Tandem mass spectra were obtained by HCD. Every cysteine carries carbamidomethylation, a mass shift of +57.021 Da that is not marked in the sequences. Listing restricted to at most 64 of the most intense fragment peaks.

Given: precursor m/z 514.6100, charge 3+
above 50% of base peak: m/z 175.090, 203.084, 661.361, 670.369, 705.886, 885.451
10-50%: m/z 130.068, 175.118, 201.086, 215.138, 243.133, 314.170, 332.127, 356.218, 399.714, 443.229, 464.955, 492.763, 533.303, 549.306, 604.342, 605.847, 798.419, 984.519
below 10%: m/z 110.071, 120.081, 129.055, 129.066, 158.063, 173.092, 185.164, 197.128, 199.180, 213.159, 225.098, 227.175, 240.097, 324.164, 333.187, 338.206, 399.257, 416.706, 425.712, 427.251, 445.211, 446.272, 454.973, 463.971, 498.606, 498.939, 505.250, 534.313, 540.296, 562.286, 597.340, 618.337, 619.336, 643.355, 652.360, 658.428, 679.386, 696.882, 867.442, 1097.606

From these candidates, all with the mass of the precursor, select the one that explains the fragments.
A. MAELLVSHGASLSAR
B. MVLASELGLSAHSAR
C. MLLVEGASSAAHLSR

Option A.

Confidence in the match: confident
Peak assignments:
immonium H: 110.071
int(GA): 129.066
int(AE-CO): 173.092
a2: 175.090
y1: 175.118
int(LV-CO): 185.164
int(LL-CO): 199.180
int(AE): 201.086
b2: 203.084
int(LV): 213.159
int(EL-CO): 215.138
int(SH): 225.098
int(LL): 227.175
int(EL): 243.133
int(AEL): 314.170
int(VSH): 324.164
b3: 332.127
y3: 333.187
int(ELL-H2O): 338.206
int(ELL): 356.218
y8^2: 399.714
int(AELL): 427.251
y9^2: 443.229
b4: 445.211
y4: 446.272
y10^2: 492.763
y5: 533.303
y11-H2O^2: 540.296
y11^2: 549.306
y12-NH3^2: 597.340
y6: 604.342
y12^2: 605.847
y7-H2O: 643.355
y7: 661.361
y13^2: 670.369
y14-H2O^2: 696.882
y14^2: 705.886
y8: 798.419
y9-H2O: 867.442
y9: 885.451
y10: 984.519
y11: 1097.606